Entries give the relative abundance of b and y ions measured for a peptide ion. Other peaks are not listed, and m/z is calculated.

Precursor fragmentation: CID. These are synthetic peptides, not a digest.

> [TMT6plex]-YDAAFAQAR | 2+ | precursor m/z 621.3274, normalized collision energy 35
175.1190, 20 y1
246.1561, 10 y2
296.6637, 10 y5(2+)
374.2146, 20 y3
393.2336, 140 b1
445.2518, 60 y4
508.2605, 949 b2
579.2976, 160 b3
592.3202, 120 y5
650.3347, 460 b4
663.3573, 140 y6
734.3944, 999 y7
797.4031, 450 b5
849.4213, 310 y8
868.4402, 270 b6
996.4988, 240 b7
1067.5359, 170 b8

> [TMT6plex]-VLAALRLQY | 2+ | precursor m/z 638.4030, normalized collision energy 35
310.1397, 20 y2
329.2386, 470 b1
423.2238, 10 y3
427.2947, 430 b6(2+)
442.3227, 310 b2
483.8367, 110 b7(2+)
513.3598, 290 b3
547.8660, 929 b8(2+)
579.3250, 70 y4
584.3969, 440 b4
692.4090, 100 y5
697.4810, 220 b5
763.4461, 230 y6
834.4832, 480 y7
853.5821, 40 b6
947.5673, 999 y8
966.6661, 30 b7

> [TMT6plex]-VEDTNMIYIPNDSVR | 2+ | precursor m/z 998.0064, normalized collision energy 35
329.2386, 70 b1
361.2194, 280 y3
458.2812, 160 b2
476.2463, 60 y4
573.3082, 739 b3
590.2892, 20 y5
674.3558, 70 b4
687.3420, 999 y6
788.3987, 220 b5
800.4261, 260 y7
919.4393, 370 b6
963.4894, 400 y8
1032.5233, 460 b7
1076.5735, 180 y9
1195.5867, 589 b8
1207.6140, 120 y10
1308.6707, 799 b9
1321.6569, 100 y11
1405.7235, 60 b10
1422.7046, 639 y12
1519.7664, 30 b11
1537.7316, 140 y13
1634.7933, 170 b12
1666.7742, 160 y14
1820.8938, 50 b14